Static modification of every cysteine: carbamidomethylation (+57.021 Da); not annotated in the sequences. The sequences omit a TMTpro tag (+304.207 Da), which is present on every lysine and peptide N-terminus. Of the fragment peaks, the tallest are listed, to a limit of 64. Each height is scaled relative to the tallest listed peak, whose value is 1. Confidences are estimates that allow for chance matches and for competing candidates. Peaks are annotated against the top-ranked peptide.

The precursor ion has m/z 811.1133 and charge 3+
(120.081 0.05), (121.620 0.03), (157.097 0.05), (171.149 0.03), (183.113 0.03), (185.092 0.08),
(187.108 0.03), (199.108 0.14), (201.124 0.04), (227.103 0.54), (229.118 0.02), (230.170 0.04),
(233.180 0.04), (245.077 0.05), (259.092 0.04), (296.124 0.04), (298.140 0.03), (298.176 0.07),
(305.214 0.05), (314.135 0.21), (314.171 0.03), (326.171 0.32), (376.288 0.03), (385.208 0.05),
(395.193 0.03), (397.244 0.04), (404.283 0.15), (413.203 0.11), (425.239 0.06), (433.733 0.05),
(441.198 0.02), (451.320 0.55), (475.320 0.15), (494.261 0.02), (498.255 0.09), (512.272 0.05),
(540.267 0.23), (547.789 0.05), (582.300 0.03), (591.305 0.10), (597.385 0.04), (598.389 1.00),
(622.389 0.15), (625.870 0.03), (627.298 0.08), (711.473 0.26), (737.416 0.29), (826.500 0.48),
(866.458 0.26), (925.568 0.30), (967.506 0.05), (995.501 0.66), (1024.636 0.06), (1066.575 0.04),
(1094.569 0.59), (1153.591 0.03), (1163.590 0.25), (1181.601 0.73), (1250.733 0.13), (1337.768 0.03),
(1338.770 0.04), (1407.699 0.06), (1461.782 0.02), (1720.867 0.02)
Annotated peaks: 120.081 = imm. F, 157.097 = int. SP-CO, 185.092 = int. SP, 187.108 = int. VS, 199.108 = int. PE-CO, 201.124 = int. EV-CO, 227.103 = int. PE, 229.118 = int. EV, 245.077 = int. DE, 259.092 = int. EE, 296.124 = int. SPE-H2O, 305.214 = cleaved tag, 314.135 = int. SPE, 314.171 = int. VVD, 326.171 = int. PEV, 376.288 = a1, 404.283 = b1, 413.203 = int. EVSP, 425.239 = int. PEVV, 451.320 = y1, 475.320 = b2, 540.267 = int. PEVVD, 598.389 = y2, 622.389 = b3, 625.870 = y8++, 711.473 = y3, 737.416 = b4, 826.500 = y4, 866.458 = b5, 925.568 = y5, 967.506 = a6, 995.501 = b6, 1024.636 = y6, 1066.575 = a7, 1094.569 = b7, 1163.590 = b8-H2O, 1181.601 = b8, 1250.733 = y8, 1337.768 = y9, 1338.770 = y9 13C, 1407.699 = b10, 1720.867 = b13
Likeliest peptide: VAFDEEVSPEVVDIFK
Conf.: 0.99
Could also be: none
Calculated monoisotopic mass: 2430.3179 Da
Mass error: +0.1 ppm
Matched intensity: 90%
Backbone bonds with an ion: 14 of 15
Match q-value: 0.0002
From protein: Myotubularin-related protein 13 (Sbf2, E9PXF8)
Measured neutral mass: 2430.318 Da
Order not fixed by the main ion series: P9-E10

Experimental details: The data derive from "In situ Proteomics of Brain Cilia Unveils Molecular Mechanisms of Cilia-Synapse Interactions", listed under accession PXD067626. The sample was sourced from Mus musculus. Sample conditions: extract: streptavidin-enriched biotinylated proteins; fraction: fraction 5. Proteolysis: trypsin. Precursor fragmentation: HCD.